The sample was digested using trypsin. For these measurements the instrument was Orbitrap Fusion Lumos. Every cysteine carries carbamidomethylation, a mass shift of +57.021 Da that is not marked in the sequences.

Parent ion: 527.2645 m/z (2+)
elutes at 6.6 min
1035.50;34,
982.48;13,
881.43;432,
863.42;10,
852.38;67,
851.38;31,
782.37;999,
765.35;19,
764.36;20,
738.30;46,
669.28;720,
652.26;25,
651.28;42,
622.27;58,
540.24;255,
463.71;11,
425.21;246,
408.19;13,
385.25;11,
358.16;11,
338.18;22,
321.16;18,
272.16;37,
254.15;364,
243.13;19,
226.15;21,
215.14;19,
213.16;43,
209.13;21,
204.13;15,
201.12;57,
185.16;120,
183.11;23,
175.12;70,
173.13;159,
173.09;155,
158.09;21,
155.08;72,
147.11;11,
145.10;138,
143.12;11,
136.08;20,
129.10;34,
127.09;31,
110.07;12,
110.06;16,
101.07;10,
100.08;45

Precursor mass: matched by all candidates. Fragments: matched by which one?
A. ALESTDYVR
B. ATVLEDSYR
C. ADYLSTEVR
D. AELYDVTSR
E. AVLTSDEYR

B.

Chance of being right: 99%
Identified fragments:
immonium Y: 136.08
a2: 145.10
b2-H2O: 155.08
y1-NH3: 158.09
b2: 173.09
int TV-CO: 173.13
y1: 175.12
int TV-H2O: 183.11
int VL-CO: 185.16
int TV: 201.12
int VL: 213.16
int LE-CO: 215.14
int LE: 243.13
b3-H2O: 254.15
b3: 272.16
y2-NH3: 321.16
y2: 338.18
int LED: 358.16
b4: 385.25
y3-NH3: 408.19
y3: 425.21
y4: 540.24
y5-H2O: 651.28
y5: 669.28
y6-H2O: 764.36
y6-NH3: 765.35
y6: 782.37
y7-H2O: 863.42
y7: 881.43
y8: 982.48